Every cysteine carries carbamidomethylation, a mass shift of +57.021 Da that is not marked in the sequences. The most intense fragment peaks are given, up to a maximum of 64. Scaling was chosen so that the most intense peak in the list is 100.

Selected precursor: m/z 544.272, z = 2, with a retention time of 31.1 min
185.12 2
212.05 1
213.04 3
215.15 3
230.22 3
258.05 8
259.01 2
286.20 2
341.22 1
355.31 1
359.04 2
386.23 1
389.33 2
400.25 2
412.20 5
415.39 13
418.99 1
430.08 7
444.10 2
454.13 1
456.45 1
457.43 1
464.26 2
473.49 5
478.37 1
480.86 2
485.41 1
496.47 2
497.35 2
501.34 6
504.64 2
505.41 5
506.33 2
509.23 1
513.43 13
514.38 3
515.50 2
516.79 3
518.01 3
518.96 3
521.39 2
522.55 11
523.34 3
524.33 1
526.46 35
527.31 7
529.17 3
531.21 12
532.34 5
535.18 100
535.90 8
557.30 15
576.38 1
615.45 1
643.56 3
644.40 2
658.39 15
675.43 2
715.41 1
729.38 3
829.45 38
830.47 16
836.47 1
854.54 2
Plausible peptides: {"[Carbamyl]-VDTATPANQK": "strong, 85%"}
Mods: carbamylation on the N-terminus
Share of listed intensity explained: 46%
Cleavages seen: 4 of 9
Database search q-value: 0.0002
Order not shown by the fragments: V1-D2, P6-K10
Fragment matches:
535.18 → precursor-H2O++
830.47 → y8
557.30 → y5
658.39 → y6
531.21 → b5
258.05 → b2
430.08 → b4
532.34 → b5 isotope
412.20 → b4-H2O
729.38 → y7
230.22 → a2

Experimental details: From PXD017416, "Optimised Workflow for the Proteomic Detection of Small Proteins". The analysed material came from Bacillus subtilis subsp. subtilis str. 168. Experimental condition: strain: 168 trp+; material: cells; extract: Lys-C digest; method: LTQ Orbitrap Elite, CID. The experiment used CID for fragmentation. Low-resolution MS/MS; allow 0.5 m/z on fragment masses.